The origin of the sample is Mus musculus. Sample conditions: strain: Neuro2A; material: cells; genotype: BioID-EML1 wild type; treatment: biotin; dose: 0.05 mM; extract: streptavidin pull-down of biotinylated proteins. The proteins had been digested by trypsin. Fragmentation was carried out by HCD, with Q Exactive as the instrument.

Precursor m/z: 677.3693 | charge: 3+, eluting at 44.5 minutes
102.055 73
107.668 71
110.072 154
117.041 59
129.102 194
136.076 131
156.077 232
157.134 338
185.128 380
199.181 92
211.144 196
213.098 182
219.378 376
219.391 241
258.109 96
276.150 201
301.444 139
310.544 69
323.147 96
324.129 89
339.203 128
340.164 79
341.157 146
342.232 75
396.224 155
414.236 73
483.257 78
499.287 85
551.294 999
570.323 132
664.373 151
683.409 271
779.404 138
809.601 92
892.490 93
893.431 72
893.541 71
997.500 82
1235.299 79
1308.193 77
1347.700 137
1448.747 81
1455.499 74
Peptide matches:
- IAAGEKIPLSQEEIPLQGH [0.99]
PTMs: none; Theoretical neutral mass: 2029.0844 Da; Intensity explained: 62%; Backbone bonds with an ion: 9 of 18; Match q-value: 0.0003; From protein: Methylcrotonoyl-CoA carboxylase subunit alpha, mitochondrial (Mccc1, Q99MR8); Protein positions: 358-376; Measured neutral mass: 2029.086 Da; Cleavage: one end was not made by the enzyme; Stretches of unproven order: I1-A2, A3-K6, P8-L9, S10-E13, P15-L16
Labelled peaks:
mz,ion
102.055,imm. E
110.072,imm. H
156.077,y1
157.134,a2
185.128,b2
211.144,int IP
213.098,y2
258.109,int QE
276.150,y5^2
323.147,y3-H2O
324.129,y3-NH3
339.203,int PLQ
341.157,y3
396.224,int PLQG
551.294,y5
570.323,b6
664.373,y6
683.409,b7
893.541,b9
1347.700,y12